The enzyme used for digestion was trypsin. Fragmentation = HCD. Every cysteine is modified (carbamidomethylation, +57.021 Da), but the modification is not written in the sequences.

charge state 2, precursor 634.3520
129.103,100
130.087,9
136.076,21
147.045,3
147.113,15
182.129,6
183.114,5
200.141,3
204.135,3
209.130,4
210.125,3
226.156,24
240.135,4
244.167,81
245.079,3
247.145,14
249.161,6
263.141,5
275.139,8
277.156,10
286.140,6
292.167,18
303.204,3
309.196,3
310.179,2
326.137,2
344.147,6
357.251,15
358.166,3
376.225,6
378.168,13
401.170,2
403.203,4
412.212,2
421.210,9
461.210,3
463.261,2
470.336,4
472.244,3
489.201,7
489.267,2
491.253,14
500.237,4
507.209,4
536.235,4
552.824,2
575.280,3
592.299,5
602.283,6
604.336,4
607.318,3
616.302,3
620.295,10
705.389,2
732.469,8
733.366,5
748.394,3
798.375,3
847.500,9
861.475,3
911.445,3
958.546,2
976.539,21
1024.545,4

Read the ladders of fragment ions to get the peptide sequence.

Since the precursor at m/z 634.3520 has charge 2+, its neutral mass is 1266.689 Da.

From the C-terminus, the y series, with water plus one proton (19.018) as its origin:
y1 147.113: +128.095 = K
y2 244.167: +97.054 = P
y3 357.251: +113.084 = L/I
y4 470.336: +113.085 = L/I
y6 732.469: +262.133 = maybe V + Y; order not shown
y7 847.500: +115.031 = D
y8 976.539: +129.039 = possibly E
Subtract the last y ion from the whole peptide (MH+): 291.16 = maybe K + Y; order not shown

b series from the N-terminal end, starting value H+ (1.007):
b2 292.167: +291.160 = maybe K + Y; order not shown
b3 421.210: +129.043 = possibly E
b4 536.235: +115.025 = D
b6 798.375: +262.140 = maybe V + Y; order not shown
b8 1024.545: +226.170 = possibly L/I + L/I
Between the last b ion and the whole peptide (MH+ - H2O): 225.14 = maybe K + P; order not shown

So far the sequence reads [291.160 Da][129.043 Da]D[262.140 Da]LLPK, with masses in place of the unread parts. I and L are not distinguished.

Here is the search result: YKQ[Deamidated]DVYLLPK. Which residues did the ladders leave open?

YK weighs 291.158, for the gap of 291.160.
Q[Deamidated] weighs 129.043, for the gap of 129.043.
VY weighs 262.132, for the gap of 262.140.
Whole peptide: calculated 1266.686 Da, measured 1266.689.

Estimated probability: 99%
Labelled peaks: y1-H2O 129.103 | y2 244.167 | y2-H2O 226.156 | y8 976.539 | imm(Y) 136.076 | b2 292.167 | y1 147.113 | y3 357.251 | int. DVYL 491.253 | int. DVY 378.168 | int. YL 277.156 | y1-NH3 130.087 | b3 421.210 | y7 847.500 | b2-NH3 275.139 | y6 732.469 | int. Q[Deamidated]DV 344.147 | int. YL-CO 249.161 | int. VYL 376.225 | int. VY 263.141 | b4 536.235 | y4 470.336 | int. Q[Deamidated]DVY 507.209 | b8 1024.545 | b3-H2O 403.203 | int. KQ[Deamidated]DV 472.244 | b6 798.375 | int. Q[Deamidated]D 245.079 | y9²⁺ 552.824